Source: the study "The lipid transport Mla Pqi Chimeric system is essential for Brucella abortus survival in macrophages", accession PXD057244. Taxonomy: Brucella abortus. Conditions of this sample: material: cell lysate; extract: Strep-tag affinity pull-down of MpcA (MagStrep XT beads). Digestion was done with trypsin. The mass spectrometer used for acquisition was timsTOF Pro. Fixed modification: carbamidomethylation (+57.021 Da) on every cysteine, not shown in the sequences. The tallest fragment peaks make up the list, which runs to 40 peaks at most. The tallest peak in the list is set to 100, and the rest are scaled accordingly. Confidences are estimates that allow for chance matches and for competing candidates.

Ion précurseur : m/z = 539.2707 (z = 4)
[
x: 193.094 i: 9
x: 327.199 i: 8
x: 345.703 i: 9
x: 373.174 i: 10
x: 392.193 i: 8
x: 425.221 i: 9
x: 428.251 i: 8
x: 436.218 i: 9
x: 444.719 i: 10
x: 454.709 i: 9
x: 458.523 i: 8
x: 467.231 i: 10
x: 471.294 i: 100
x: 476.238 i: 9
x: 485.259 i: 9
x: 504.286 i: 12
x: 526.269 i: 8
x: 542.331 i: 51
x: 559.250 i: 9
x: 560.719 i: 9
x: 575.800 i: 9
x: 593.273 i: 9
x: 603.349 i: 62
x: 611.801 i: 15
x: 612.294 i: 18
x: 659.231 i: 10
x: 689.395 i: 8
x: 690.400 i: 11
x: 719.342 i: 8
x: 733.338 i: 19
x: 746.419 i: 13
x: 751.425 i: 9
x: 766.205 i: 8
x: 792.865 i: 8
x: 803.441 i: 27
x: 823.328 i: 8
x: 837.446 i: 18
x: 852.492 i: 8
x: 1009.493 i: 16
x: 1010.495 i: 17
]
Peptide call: LKDAGHNTNVGDEGGFAPNLK - 0.90
Molecular formula: C92H144N28O32; Theoretical neutral mass: 2153.0501 Da; Explained intensity: 43%; Bonds covered: 8 of 20; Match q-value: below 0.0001; From protein: Enolase (eno, Q57D07)
Ions assigned: b4 = 428.251, b9-18^2+ = 467.231, y4 = 471.294, b9^2+ = 476.238, y5 = 542.331, b12^2+ = 611.801, y6 = 689.395, b7-17 = 719.342, b15^2+ = 733.338, y7 = 746.419, y8 = 803.441